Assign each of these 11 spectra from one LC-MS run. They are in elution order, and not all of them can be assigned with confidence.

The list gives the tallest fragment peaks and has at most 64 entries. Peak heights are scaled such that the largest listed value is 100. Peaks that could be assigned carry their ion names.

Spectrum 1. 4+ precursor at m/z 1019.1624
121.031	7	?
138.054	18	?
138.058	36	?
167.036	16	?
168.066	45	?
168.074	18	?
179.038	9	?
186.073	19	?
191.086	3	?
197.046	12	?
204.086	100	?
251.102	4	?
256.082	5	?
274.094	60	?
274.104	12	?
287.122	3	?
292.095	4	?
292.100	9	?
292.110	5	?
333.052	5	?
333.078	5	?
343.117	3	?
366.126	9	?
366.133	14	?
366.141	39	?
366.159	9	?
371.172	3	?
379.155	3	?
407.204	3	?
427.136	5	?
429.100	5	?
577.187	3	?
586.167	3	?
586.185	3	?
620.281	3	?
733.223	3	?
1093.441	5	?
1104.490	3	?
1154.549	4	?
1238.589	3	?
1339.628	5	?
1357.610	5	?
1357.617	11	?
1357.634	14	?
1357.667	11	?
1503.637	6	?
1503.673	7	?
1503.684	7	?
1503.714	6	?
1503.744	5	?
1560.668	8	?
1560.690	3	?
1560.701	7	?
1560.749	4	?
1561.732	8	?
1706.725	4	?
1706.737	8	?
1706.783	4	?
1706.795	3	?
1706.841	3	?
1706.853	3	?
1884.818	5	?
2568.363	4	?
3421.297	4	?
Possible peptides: not identified

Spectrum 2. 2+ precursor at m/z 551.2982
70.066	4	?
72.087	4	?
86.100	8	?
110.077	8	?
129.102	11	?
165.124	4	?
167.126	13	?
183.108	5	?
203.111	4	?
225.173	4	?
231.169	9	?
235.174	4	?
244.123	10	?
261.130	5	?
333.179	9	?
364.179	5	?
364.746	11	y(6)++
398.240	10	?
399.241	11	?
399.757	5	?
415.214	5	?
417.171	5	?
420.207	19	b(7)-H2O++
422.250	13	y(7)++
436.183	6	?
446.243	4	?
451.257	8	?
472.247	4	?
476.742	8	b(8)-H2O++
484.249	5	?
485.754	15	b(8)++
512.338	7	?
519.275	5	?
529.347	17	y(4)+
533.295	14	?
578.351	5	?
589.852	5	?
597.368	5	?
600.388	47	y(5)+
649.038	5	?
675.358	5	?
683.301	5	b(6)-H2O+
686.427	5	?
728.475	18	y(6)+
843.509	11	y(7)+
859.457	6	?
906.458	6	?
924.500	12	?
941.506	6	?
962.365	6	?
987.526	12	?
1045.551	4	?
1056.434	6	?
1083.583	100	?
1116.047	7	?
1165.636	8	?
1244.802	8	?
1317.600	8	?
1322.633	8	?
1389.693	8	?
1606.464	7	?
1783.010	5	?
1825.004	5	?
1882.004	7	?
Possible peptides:
1. EEDKAQRLL (0.98)
Monoisotopic mass: 1100.5826 Da | Precursor error: -0.7 ppm | Explained intensity: 27% | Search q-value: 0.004

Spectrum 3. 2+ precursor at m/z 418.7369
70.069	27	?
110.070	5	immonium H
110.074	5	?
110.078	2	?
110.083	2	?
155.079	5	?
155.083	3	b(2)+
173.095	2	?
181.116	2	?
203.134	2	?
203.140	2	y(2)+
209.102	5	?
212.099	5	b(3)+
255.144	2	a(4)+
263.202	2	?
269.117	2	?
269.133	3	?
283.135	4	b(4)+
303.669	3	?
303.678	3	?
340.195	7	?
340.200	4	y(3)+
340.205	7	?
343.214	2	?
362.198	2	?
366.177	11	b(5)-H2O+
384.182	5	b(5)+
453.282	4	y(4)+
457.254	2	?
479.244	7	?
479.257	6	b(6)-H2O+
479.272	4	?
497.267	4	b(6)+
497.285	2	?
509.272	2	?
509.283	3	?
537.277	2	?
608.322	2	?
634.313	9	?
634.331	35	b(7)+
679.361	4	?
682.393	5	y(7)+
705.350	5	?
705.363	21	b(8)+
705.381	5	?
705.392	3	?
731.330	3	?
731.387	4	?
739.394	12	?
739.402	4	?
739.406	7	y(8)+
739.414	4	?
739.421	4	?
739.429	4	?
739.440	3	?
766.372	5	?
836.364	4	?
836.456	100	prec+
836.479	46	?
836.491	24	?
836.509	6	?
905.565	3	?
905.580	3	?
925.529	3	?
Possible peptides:
1. PGGATIHAL (0.99)
Monoisotopic mass: 835.4552 Da | Precursor error: +4.8 ppm | Explained intensity: 46% | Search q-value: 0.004

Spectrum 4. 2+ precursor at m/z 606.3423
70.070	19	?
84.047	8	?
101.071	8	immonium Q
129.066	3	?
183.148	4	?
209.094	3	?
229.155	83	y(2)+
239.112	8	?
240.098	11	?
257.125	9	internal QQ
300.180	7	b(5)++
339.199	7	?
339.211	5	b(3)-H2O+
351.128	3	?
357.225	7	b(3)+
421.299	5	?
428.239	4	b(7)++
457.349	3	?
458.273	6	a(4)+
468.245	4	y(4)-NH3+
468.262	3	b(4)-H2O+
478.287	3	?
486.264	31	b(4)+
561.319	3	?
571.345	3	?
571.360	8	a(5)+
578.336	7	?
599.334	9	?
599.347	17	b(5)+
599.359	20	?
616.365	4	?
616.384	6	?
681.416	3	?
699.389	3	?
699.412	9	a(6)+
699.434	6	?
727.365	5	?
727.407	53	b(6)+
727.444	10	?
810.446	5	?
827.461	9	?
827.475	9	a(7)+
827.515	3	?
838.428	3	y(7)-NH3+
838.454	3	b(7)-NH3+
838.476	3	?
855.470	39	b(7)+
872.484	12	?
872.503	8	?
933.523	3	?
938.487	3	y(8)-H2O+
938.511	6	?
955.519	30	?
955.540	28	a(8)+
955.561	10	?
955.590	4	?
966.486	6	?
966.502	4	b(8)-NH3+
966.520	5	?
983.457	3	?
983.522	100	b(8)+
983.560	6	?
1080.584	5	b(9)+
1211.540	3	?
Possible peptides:
1. RVTELQQQPL (0.95)
Monoisotopic mass: 1210.6670 Da | Precursor error: +2.5 ppm | Explained intensity: 62% | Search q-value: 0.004

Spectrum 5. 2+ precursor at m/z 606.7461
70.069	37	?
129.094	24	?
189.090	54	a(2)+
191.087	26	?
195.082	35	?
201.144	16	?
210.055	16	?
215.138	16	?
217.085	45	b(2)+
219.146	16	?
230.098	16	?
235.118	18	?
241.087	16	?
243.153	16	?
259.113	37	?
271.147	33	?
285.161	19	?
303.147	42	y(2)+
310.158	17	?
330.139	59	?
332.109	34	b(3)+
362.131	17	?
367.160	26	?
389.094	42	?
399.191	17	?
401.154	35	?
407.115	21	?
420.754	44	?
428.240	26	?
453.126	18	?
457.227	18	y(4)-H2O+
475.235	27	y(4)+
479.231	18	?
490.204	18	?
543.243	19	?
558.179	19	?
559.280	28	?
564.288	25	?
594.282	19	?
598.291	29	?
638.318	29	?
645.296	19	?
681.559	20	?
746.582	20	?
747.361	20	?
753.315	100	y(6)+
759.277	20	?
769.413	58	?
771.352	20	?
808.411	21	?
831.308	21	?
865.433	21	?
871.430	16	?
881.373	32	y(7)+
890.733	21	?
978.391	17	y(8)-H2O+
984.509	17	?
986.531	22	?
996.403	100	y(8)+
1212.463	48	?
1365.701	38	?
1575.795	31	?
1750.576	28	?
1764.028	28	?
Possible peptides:
1. SEDQDYTAHF (0.90)
Monoisotopic mass: 1211.4731 Da | Precursor error: +3.8 ppm | Explained intensity: 26% | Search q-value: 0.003

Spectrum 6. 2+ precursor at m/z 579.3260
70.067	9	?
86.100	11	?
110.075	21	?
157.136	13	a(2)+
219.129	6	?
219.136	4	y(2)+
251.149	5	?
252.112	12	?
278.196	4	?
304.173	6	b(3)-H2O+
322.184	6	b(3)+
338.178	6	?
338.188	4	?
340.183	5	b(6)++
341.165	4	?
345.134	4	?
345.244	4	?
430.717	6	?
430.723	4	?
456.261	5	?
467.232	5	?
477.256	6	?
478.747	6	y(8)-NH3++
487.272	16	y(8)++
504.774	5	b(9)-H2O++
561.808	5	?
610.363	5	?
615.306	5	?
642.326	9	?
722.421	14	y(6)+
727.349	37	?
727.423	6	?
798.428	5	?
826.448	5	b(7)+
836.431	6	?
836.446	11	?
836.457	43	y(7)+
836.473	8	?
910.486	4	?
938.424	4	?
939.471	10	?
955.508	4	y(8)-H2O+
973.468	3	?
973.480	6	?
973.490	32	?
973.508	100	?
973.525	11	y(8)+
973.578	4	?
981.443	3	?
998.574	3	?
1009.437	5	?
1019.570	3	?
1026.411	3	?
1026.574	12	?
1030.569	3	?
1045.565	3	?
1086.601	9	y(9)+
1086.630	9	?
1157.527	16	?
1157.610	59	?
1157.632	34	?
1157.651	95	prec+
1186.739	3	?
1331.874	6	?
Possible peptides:
1. ALHNSRFLSL (0.98)
Monoisotopic mass: 1156.6353 Da | Precursor error: +1.9 ppm | Explained intensity: 31% | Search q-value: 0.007

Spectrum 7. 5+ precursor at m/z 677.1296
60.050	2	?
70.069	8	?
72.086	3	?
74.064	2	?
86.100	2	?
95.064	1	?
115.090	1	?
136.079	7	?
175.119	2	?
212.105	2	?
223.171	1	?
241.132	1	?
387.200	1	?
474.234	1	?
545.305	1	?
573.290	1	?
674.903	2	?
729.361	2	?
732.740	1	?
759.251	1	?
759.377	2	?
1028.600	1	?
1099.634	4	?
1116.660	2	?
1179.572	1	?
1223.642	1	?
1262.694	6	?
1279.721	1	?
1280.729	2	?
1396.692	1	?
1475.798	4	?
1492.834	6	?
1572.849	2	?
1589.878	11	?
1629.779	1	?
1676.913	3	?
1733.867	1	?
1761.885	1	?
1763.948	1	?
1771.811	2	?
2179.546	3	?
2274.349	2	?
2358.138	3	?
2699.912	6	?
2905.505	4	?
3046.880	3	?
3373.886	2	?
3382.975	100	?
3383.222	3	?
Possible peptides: unknown

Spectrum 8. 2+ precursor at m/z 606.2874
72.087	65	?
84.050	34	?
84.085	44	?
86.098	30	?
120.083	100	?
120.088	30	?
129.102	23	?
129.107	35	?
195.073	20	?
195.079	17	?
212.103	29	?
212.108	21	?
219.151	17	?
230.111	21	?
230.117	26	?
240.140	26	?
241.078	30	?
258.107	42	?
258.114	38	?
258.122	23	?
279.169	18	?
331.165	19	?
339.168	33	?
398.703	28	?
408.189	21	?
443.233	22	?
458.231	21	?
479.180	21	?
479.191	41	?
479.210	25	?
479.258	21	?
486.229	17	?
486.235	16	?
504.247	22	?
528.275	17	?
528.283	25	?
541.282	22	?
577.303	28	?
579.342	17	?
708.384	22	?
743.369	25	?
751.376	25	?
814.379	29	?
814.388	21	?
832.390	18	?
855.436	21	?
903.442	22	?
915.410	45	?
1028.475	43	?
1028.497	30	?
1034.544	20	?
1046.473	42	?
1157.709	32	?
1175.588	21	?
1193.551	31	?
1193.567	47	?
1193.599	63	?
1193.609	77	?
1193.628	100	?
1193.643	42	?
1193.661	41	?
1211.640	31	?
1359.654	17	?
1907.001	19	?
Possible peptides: not identified

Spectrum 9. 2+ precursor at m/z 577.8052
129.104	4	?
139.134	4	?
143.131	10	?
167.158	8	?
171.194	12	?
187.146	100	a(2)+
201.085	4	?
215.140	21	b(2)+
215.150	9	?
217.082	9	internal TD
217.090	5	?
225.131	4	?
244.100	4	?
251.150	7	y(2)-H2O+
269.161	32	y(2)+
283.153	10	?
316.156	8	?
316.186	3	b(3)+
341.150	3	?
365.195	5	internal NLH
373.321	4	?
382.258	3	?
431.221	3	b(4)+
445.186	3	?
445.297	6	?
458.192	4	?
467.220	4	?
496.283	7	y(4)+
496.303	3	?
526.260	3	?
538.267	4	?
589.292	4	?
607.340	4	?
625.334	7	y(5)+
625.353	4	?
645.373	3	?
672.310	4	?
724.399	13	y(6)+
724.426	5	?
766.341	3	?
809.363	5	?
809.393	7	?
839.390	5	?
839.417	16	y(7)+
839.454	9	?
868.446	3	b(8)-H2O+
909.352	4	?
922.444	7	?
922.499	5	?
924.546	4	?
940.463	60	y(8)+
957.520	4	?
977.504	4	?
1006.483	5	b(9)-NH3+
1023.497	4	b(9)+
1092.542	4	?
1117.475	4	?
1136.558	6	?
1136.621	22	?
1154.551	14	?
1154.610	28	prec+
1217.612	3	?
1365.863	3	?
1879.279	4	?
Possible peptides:
1. TLTDVENLHL (0.99)
Monoisotopic mass: 1153.5979 Da | Precursor error: -1.8 ppm | Explained intensity: 55% | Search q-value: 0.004

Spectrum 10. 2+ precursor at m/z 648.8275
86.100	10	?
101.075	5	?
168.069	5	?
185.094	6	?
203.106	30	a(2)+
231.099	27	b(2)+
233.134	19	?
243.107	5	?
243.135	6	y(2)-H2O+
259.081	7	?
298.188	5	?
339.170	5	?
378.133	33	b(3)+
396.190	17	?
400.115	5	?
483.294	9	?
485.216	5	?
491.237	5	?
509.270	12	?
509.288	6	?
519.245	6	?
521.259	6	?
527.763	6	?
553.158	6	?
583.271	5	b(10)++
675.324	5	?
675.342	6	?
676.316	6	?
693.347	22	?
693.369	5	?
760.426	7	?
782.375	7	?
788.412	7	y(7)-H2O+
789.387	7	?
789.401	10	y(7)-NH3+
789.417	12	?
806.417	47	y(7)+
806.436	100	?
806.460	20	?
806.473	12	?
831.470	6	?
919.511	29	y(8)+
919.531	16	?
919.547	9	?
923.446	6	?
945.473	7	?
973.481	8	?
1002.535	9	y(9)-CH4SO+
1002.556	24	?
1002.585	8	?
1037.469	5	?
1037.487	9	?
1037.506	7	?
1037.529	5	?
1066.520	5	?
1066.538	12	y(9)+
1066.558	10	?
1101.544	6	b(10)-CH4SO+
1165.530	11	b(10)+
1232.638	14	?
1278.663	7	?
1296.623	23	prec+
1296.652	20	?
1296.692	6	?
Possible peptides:
1. TEM[Oxidation]IQTSKTEI (0.75)

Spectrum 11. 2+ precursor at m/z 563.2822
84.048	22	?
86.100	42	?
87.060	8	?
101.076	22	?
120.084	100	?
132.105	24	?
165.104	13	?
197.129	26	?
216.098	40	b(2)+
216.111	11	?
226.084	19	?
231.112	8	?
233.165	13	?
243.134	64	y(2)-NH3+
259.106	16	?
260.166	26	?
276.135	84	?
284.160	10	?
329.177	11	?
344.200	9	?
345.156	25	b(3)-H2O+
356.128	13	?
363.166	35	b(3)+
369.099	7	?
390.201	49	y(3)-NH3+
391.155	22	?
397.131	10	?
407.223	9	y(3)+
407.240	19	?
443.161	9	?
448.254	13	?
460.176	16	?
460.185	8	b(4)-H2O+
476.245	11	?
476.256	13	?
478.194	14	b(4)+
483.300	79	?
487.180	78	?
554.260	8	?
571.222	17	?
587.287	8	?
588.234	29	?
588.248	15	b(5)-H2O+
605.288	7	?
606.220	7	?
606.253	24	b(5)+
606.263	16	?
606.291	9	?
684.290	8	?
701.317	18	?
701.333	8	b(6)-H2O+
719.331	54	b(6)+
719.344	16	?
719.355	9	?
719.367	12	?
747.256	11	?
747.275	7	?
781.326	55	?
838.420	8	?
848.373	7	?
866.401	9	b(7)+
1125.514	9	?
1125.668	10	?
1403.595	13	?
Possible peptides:
1. QSFDQLFQL (0.85)
2. NEFSQIFQL (0.10)
The evidence is split between these peptides.
Monoisotopic mass: 1124.5502 Da | Precursor error: -0.3 ppm | Explained intensity: 25% | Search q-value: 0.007

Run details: The sample derives from Homo sapiens. Experimental condition: strain: LCL 721.220; material: B-lymphoblast cell line; genotype: HLA-B*44:05 with tapasin; extract: MHC class I immunoaffinity purified peptides, acid eluted; fraction: 2. Keep in mind that nobody digested this sample with a protease before measuring it. Measurements were performed with TripleTOF 5600 as the instrument.